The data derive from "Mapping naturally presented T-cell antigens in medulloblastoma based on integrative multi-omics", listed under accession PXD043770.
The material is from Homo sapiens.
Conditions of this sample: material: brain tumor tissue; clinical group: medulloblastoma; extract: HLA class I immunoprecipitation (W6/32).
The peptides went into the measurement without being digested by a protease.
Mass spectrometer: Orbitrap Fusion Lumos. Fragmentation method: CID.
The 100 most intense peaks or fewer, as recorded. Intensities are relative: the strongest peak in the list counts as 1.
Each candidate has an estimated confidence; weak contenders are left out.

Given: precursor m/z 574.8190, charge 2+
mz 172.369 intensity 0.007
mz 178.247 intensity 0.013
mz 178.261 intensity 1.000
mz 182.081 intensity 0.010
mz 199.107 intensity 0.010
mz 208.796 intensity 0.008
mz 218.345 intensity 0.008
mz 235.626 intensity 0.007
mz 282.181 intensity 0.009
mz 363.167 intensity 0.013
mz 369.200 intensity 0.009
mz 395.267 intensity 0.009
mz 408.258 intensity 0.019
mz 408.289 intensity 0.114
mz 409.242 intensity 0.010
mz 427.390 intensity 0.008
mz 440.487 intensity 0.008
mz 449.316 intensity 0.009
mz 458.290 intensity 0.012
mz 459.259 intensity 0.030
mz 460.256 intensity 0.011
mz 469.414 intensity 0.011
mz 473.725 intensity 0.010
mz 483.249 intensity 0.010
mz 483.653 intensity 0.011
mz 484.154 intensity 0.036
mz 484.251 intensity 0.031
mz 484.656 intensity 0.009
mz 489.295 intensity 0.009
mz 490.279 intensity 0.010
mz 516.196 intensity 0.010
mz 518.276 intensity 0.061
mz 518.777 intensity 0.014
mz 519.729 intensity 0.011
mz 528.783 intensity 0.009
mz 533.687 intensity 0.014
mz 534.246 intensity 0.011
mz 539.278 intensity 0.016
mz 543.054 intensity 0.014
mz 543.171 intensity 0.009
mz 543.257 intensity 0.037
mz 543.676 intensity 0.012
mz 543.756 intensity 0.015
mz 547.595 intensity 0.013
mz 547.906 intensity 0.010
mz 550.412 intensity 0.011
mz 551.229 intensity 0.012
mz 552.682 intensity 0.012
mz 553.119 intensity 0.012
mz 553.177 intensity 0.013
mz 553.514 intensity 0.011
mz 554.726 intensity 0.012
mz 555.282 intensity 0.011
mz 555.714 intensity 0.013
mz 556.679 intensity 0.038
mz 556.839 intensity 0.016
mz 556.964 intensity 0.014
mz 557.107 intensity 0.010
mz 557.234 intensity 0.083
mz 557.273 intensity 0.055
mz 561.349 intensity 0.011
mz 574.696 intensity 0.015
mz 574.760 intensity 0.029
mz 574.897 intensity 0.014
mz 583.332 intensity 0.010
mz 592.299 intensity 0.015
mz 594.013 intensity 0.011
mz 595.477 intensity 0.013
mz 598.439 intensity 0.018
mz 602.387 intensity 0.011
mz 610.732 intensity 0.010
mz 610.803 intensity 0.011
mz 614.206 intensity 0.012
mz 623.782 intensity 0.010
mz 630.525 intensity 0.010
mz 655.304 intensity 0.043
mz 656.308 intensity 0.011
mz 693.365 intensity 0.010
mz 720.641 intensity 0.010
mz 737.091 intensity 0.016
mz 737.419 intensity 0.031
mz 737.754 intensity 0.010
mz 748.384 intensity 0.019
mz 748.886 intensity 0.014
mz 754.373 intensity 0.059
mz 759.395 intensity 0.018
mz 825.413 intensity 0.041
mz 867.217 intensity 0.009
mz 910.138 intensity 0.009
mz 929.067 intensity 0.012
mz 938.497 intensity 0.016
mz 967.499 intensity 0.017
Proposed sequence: LPLAVERTSY
Confidence: 90%
Close rivals: n/a
Theoretical neutral mass: 1147.6237 Da | Share of listed intensity explained: 10% | Backbone bonds with an ion: 6 of 9 | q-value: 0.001 | Protein: Exosomal polycystin-1-interacting protein (EPCIP, Q9NYP8) | Residues: 67-76 | Species: Homo sapiens | Measured neutral mass: 1147.623 Da | Order not shown by the fragments: E6-S9
Interpreted peaks: 182.081 is y1 | 395.267 is b4 | 518.276 is y9^2+ | 518.777 is y9^2+ isotope | 655.304 is y5 | 656.308 is y5 isotope | 754.373 is y6 | 825.413 is y7 | 938.497 is y8